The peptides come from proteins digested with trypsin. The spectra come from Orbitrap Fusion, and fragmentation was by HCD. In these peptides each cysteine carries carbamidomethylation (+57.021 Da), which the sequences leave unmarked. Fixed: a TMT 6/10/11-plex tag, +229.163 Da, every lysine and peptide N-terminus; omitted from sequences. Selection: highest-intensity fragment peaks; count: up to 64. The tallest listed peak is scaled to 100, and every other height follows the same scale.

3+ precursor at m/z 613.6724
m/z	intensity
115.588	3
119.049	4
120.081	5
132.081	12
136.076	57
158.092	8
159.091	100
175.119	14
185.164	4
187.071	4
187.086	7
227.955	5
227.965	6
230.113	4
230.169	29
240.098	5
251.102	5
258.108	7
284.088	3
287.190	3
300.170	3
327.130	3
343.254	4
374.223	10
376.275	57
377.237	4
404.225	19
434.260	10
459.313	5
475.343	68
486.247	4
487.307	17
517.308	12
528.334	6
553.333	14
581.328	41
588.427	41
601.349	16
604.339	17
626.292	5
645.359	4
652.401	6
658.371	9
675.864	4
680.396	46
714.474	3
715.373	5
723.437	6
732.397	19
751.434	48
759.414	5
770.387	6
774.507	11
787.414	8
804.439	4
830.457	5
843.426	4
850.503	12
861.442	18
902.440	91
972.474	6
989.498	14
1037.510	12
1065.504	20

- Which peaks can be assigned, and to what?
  [(175.119, "y1"), (404.225, "y4"), (517.308, "y5"), (604.339, "y6"), (732.397, "y7"), (861.442, "y8"), (989.498, "y9"), (377.237, "b1"), (434.260, "b2"), (581.328, "b3"), (680.396, "b4"), (751.434, "b5"), (850.503, "b6"), (158.092, "y1-NH3"), (715.373, "y7-NH3"), (843.426, "y8-H2O"), (972.474, "y9-NH3"), (486.247, "y9-H2O²⁺"), (553.333, "a3"), (652.401, "a4"), (723.437, "a5"), (230.113, "internal-GAT"), (120.081, "imm F"), (230.169, "tag ion")]

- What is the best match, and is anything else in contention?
  FGFVAVQEQSLGATR
Confidence: 0.99
Next best: none close

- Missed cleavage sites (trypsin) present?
  None present.

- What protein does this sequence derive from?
  Fatty acid synthase (FASN1, B7Z001), residues 1413 to 1427 (shared; other genes: 1).

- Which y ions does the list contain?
  y1, y4, y5, y6, y7, y8 and y9.